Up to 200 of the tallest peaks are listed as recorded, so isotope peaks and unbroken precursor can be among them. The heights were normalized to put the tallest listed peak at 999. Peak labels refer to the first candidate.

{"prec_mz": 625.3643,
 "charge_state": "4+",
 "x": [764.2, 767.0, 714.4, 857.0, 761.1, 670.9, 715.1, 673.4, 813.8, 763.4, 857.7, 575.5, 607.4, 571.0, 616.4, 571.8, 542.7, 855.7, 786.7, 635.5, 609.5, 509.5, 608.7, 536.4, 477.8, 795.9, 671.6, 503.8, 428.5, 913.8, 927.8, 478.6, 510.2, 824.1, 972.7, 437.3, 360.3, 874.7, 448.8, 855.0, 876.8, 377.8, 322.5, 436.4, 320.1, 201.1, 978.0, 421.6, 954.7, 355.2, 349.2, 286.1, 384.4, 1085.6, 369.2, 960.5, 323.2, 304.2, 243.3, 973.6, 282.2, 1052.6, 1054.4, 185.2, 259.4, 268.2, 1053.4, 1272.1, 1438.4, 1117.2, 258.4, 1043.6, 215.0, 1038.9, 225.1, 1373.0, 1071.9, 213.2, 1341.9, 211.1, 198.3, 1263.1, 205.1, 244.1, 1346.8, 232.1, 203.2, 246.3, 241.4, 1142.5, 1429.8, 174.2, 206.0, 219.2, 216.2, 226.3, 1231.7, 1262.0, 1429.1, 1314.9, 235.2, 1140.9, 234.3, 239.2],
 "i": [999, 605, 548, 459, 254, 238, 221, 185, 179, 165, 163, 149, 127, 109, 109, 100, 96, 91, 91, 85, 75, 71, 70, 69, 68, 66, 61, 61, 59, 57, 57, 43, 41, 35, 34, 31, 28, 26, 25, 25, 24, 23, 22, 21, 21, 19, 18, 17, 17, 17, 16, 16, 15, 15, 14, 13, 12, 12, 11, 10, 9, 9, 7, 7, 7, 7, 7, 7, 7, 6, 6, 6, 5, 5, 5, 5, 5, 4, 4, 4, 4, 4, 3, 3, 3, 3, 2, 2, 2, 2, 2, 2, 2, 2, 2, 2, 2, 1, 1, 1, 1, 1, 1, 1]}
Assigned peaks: y13 2+ at 764.2; y20 3+ at 767.0; y12 2+ at 714.4; y15 2+ at 857.0; y11 2+ at 670.9; b6 at 673.4; y14 2+ at 813.8; b11-H2O 2+ at 571.0; y14 3+ at 542.7; b7 at 786.7; y10 2+ at 635.5; y16 3+ at 609.5; y21 3+ at 795.9; y16 2+ at 913.8; b9 at 972.7; b9 13C at 973.6
Shortlist:
1) ISPFDILSVVSALEIILTEHR[+10.0083]K[+8.0142] (confidence 90%)
Modified residues: a heavy SILAC label on R21 and a heavy SILAC label on K22
Error: +0.2 ppm
Bond coverage: 9 of 21
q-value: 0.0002
Protein match: Aminotransferase, class V (NWMN_1616, A0A0H3K8Z8)
Position in protein: 346-367
Species: Staphylococcus aureus
Neutral mass: 2497.428 Da
Order not fixed by the main ion series: P3-I6, L13-K22

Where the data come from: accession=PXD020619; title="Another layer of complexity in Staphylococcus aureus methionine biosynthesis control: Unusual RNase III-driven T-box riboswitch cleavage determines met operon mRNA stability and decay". Sample source (organism): Staphylococcus aureus subsp. aureus str. Newman. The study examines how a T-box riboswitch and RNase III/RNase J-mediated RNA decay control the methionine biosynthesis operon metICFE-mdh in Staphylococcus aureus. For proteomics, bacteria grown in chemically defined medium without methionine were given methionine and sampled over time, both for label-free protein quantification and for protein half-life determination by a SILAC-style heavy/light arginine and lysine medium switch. Recorded for this sample: strain: Newman; material: cells; medium: chemically defined medium without methionine; treatment: methionine addition after methionine deprivation; dose: 10 mM methionine. The peptides come from proteins digested with trypsin. The fragment scans are low resolution (about ±0.5 m/z).